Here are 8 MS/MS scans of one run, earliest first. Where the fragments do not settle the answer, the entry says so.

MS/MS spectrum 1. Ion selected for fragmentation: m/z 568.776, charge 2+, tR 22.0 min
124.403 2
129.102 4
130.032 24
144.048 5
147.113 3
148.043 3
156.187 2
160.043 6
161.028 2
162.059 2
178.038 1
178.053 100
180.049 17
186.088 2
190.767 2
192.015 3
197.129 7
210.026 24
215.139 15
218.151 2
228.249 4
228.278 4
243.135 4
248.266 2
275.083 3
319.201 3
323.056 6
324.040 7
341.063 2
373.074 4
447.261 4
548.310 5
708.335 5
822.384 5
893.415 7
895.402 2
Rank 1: ELANC(+57.02)TGATAK via the M+1 peak
Confidence: almost certain
Fragment ions: 147.11 [y1+], 218.15 [y2+], 319.20 [y3+], 447.26 [y5+], 548.31 [y6+], 708.34 [y7+], 822.38 [y8+], 893.42 [y9+], 243.14 [b2+], 129.10 [y1-H2O+], 215.14 [a2+]

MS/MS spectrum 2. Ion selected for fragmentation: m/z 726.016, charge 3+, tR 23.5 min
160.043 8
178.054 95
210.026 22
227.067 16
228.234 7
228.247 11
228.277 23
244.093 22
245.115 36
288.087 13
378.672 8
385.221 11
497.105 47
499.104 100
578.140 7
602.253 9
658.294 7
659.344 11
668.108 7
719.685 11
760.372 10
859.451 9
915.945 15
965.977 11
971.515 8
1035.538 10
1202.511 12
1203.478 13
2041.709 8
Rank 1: DQTQEERDEAIVTHHHTK via the M+2 peak
Confidence: highly likely
Fragment ions: 385.22 [y3+], 659.34 [y5+], 760.37 [y6+], 859.45 [y7+], 965.98 [y16++], 244.09 [b2+], 602.25 [b5+], 1202.51 [b10+], 658.29 [b11++], 227.07 [b2-NH3+]

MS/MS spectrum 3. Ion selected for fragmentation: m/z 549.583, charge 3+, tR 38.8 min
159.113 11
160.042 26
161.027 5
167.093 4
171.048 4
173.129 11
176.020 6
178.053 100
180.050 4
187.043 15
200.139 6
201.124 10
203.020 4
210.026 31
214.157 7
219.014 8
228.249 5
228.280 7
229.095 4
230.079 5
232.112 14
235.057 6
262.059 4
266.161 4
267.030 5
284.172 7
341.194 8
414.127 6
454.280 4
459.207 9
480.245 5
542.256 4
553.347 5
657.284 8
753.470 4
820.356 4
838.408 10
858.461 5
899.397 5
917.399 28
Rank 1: LSVGGNSDPYDEEHK
Confidence: highly likely
Fragment ions: 284.17 [y2+], 542.26 [y4+], 657.28 [y5+], 820.36 [y6+], 917.40 [y7+], 459.21 [y7++], 201.12 [b2+], 266.16 [y2-H2O+], 899.40 [y7-H2O+], 173.13 [a2+]

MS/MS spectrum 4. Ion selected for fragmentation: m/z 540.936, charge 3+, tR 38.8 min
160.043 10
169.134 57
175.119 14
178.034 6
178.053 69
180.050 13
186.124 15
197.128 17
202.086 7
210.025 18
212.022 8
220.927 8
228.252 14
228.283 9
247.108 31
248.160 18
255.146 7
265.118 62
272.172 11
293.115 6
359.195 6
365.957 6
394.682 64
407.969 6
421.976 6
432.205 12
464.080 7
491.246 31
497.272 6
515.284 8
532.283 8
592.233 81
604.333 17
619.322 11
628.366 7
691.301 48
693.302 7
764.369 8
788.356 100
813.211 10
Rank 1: (+57.02)-KVETLDNC(+57.02)INETK
Confidence: less likely
Fragment ions: 248.16 [y2+], 491.25 [y4+], 604.33 [y5+], 764.37 [y6+], 186.12 [b1+], 515.28 [b4+], 628.37 [b5+], 359.20 [y3-H2O+], 497.27 [b4-H2O+]

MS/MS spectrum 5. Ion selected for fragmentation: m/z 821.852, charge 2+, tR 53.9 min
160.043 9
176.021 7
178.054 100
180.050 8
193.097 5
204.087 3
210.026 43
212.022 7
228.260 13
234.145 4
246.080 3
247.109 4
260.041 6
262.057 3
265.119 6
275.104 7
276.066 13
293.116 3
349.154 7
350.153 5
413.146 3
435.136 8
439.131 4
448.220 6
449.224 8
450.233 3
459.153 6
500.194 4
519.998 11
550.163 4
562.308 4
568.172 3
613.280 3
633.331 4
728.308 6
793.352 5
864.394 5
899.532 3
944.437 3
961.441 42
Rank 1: EYC(+57.02)DIPAC(+57.02)GNIDSK via the M+1 peak
Confidence: almost certain
Fragment ions: 234.15 [y2+], 633.33 [y6+], 793.35 [y7+], 864.39 [y8+], 961.44 [y9+], 293.12 [b2+], 568.17 [b4+], 275.10 [b2-H2O+], 435.14 [b3-H2O+], 550.16 [b4-H2O+], 265.12 [a2+], 439.13 [int YC(+57.02)D], 500.19 [int PAC(+57.02)GN], 613.28 [int PAC(+57.02)GNI]

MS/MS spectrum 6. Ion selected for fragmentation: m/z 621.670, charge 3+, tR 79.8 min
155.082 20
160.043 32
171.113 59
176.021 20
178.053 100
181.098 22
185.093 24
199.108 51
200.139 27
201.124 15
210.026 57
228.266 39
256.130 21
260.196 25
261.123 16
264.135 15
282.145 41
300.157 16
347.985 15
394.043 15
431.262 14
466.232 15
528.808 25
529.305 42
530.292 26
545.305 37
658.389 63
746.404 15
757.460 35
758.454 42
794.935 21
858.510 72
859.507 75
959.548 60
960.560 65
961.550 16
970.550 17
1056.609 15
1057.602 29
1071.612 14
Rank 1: ATTPYEKLNNIDLELK via the M+1 peak
Confidence: more likely than not
Fragment ions: 260.20 [y2+], 1071.61 [y9+], 746.40 [y12++], 794.94 [y13++], 530.29 [y13+++], 155.08 [b2-H2O+], 256.13 [b3-H2O+]

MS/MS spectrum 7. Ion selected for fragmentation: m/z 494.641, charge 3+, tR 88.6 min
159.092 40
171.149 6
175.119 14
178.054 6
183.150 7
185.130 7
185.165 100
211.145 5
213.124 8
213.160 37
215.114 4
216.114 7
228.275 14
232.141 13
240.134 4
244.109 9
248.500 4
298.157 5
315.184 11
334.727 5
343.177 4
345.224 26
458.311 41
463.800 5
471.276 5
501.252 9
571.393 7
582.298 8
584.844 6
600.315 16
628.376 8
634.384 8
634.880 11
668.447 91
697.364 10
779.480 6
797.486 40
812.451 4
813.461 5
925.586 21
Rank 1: LVVGWKEPIIIGR via the M+2 peak
Confidence: almost certain
Fragment ions: 175.12 [y1+], 232.14 [y2+], 345.22 [y3+], 458.31 [y4+], 571.39 [y5+], 668.45 [y6+], 334.73 [y6++], 797.49 [y7+], 925.59 [y8+], 584.84 [y10++], 634.38 [y11++], 213.16 [b2+], 215.11 [y2-NH3+], 779.48 [y7-H2O+], 185.17 [a2+], 183.15 [int PI-CO], 211.15 [int PI], 216.11 [int GW-CO], 244.11 [int GW], 315.18 [int WK], 343.18 [int VGW], 471.28 [int VGWK], 159.09 [Imm-W], 634.88 [y11++ isotope]

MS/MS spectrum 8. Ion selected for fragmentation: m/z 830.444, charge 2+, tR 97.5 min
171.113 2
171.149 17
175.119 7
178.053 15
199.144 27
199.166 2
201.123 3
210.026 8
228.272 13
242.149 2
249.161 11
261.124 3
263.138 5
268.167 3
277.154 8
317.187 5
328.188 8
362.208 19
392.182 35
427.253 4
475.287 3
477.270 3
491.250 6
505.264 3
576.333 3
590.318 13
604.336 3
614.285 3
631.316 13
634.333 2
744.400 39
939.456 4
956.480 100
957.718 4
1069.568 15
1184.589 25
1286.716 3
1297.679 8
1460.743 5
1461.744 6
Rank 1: VVYIDIPDLPTGSNR via the M+1 peak
Confidence: almost certain
Fragment ions: 175.12 [y1+], 631.32 [y6+], 744.40 [y7+], 956.48 [y9+], 1069.57 [y10+], 1184.59 [y11+], 1297.68 [y12+], 1460.74 [y13+], 199.14 [b2+], 362.21 [b3+], 475.29 [b4+], 590.32 [b5+], 614.29 [y6-NH3+], 939.46 [y9-NH3+], 171.15 [a2+], 249.16 [int YI-CO], 263.14 [int VY], 277.15 [int YI], 392.18 [int YID], 491.25 [int VYID], 505.26 [int YIDI], 1461.74 [y13+ isotope]

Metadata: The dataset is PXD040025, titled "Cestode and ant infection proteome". Organism of origin: Temnothorax nylanderi. Protein digestion was performed with trypsin. Setup: Q Exactive HF, HCD.